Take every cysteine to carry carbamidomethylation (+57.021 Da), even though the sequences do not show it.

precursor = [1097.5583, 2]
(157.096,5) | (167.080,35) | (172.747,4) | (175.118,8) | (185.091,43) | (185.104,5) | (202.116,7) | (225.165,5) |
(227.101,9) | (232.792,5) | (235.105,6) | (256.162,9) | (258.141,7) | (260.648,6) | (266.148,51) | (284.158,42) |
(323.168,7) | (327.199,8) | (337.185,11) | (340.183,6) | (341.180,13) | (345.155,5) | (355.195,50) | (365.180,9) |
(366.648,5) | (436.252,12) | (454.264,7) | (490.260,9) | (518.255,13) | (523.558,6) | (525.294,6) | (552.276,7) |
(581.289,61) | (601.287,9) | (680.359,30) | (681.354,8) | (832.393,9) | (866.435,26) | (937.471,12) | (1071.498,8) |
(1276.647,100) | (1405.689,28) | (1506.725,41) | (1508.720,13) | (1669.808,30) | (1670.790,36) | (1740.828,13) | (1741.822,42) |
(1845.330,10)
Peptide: GIPSVAYTEPEIAWVGFTEK (99%)
Modifications: none
Calculated monoisotopic mass: 2193.0994 Da
Precursor error: +1.2 ppm
Intensity explained: 73%
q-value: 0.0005
Neutral mass: 2193.102 Da
Order not fixed by the main ion series: G1-S4, P10-I12, G16-K20
Fragment annotation:
ion	m/z
internal-VG	157.10
internal-PS-18	167.08
internal-PS	185.09
internal-EP	227.10
internal-AY	235.11
y2-18	258.14
internal-PSV-18	266.15
internal-PSV	284.16
a4	327.20
b4-18	337.19
internal-PEI	340.18
b4	355.20
b5-18	436.25
b5	454.26
internal-PSVAY	518.26
b6	525.29
y5	581.29
y6	680.36
y7	866.44
y8	937.47
y11	1276.65
y12	1405.69
y13	1506.73
y14	1669.81
y15	1740.83

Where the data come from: Proteins were subjected to digestion with trypsin. Spectra were recorded on Q Exactive using HCD fragmentation.